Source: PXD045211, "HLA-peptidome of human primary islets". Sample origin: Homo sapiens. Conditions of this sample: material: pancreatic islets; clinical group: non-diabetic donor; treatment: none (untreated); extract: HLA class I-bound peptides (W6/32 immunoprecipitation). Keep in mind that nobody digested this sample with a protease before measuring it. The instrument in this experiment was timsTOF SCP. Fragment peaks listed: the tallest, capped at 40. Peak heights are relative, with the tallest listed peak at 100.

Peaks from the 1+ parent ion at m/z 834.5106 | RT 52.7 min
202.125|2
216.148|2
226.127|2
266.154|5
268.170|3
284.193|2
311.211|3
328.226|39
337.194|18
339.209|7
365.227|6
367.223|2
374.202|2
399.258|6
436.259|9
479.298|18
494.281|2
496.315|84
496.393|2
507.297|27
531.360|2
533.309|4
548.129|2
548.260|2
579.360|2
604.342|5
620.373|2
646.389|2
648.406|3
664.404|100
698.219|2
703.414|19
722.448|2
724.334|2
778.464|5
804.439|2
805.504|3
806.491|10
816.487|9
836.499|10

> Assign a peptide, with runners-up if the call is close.
GLPAPAPVI 99%

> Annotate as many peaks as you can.
266.15 internal-PAP, 268.17 b3, 311.21 a4, 328.23 y3, 337.19 internal-PAPA, 339.21 b4, 399.26 y4, 436.26 b5, 479.30 a6, 496.32 y5, 507.30 b6, 533.31 internal-PAPAPV, 604.34 b7, 664.40 y7, 703.41 b8, 816.49 parent-H2O

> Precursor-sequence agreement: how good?
m/z (calc) = 834.5084; error = +2.7 ppm.

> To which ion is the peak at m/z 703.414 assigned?
m/z 703.414 is assigned as b8, that is, the first 8 residues (GLPAPAPV), charge 1+.

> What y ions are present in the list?
y3, y4, y5 and y7.

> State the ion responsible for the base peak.
Ion y7 is the peak at m/z 664.404: the last 7 residues (PAPAPVI), charge 1+.